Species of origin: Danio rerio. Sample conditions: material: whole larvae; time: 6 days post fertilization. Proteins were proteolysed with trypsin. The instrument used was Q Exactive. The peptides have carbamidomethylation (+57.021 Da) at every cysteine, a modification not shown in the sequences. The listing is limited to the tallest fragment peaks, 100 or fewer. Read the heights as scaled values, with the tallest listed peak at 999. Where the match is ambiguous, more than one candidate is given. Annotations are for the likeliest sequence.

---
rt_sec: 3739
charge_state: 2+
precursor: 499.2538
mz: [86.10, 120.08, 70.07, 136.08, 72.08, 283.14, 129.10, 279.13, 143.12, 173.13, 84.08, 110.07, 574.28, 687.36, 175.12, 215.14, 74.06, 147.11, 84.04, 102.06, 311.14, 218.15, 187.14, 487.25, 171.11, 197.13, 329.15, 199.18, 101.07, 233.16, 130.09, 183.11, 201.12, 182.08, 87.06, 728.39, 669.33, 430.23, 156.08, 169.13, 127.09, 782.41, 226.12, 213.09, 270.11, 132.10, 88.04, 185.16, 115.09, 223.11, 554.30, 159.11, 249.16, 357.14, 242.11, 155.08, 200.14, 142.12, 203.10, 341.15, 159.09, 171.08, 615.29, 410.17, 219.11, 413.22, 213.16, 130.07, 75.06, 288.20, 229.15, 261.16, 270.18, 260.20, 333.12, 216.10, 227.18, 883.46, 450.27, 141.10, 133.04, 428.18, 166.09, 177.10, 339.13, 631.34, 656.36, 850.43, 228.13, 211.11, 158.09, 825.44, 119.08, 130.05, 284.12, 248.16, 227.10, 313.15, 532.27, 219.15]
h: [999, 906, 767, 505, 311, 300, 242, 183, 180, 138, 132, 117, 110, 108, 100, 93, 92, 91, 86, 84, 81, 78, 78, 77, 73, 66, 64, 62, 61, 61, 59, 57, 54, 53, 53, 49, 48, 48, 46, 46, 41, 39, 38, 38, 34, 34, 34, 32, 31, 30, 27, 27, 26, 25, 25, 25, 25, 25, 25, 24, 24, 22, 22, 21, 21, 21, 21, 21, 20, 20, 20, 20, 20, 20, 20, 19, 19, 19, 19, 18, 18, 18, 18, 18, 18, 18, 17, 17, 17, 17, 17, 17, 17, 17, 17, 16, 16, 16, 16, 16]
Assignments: 70.07 immonium P; 84.08 immonium K-NH3; 86.10 immonium L/I; 88.04 immonium D; 120.08 immonium F; 127.09 internal GP-CO; 129.10 y1-H2O; 130.09 y1-NH3; 136.08 immonium Y; 147.11 y1; 155.08 internal GP; 200.14 y2-H2O; 201.12 y2-NH3; 213.09 internal PD; 218.15 y2; 242.11 internal SGP; 270.11 internal GPD; 279.13 y6-NH3++; 283.14 a2; 284.12 internal PDA; 311.14 b2; 341.15 internal GPDA; 357.14 internal SGPD; 430.23 y4; 487.25 y5; 574.28 y6; 687.36 y7; 850.43 y8
Top hit: FYLSGPDAK
Assignment confidence: 99%
Other possibilities: none found
Mods: none
Elemental formula: C47H68N10O14
Mass error: +1.4 ppm
Backbone bonds with an ion: 7 of 8
Protein: Sarcosine dehydrogenase, mitochondrial isoform X1 (sardh, A0AC58GJ37)
Protein positions: 576-584
Organism: Danio rerio
Observed mass: 996.493 Da